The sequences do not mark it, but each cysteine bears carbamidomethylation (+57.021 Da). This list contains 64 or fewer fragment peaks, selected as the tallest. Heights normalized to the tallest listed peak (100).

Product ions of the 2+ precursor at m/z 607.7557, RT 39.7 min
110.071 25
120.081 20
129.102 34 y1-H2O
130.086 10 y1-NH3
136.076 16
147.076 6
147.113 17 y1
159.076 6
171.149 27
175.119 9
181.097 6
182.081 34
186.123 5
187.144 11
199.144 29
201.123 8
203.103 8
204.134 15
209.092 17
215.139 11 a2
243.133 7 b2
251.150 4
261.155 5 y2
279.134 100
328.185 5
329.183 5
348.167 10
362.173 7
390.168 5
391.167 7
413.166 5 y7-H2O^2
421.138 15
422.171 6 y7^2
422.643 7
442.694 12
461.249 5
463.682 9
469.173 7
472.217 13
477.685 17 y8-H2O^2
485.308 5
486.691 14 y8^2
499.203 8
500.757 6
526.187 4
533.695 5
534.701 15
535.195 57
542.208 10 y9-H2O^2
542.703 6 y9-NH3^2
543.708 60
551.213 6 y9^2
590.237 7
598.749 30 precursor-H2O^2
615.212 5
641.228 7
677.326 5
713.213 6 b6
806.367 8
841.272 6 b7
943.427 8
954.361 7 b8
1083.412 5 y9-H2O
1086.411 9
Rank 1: IEEGMDQINK with a calcium ion in place of two protons (+37.947 Da); the site is not settled [90%]
Protein match: Synaptosomal-associated protein 25 (SNAP25, Q17QQ3)
Protein positions: 60-69
Organism: Bos taurus
Measured neutral mass: 1213.497 Da

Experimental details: The sample analysed here came from Bos taurus. Sample details: material: rod outer segment membranes. Protease for the digest: trypsin. Measured on Orbitrap Exploris 480 (HCD).